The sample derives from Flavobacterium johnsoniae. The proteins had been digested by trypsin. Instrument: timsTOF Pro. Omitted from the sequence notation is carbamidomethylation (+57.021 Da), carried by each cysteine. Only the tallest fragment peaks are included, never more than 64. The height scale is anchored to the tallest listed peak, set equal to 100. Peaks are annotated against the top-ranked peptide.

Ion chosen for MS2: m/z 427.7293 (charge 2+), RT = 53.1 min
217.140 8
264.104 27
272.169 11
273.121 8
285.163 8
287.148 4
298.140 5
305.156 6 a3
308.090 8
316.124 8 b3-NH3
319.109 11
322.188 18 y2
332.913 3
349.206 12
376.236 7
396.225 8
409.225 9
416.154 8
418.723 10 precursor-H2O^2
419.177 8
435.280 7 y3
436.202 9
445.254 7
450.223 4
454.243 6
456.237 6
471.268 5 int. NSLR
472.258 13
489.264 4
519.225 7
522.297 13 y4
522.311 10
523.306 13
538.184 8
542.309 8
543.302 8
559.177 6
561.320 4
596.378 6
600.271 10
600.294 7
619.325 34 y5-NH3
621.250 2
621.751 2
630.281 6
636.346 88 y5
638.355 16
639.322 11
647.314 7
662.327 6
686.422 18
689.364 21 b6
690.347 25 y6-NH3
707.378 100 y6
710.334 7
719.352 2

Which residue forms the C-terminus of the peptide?
Phenylalanine [F].

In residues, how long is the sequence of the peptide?
Number of residues: 7.

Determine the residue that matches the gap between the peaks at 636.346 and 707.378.
The gap equals 71.032 and corresponds to alanine (A), which has a residue mass of 71.037.

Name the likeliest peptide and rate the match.
FANSLRF - 99%

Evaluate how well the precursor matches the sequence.
Calc. m/z 427.7296, error -0.7 ppm.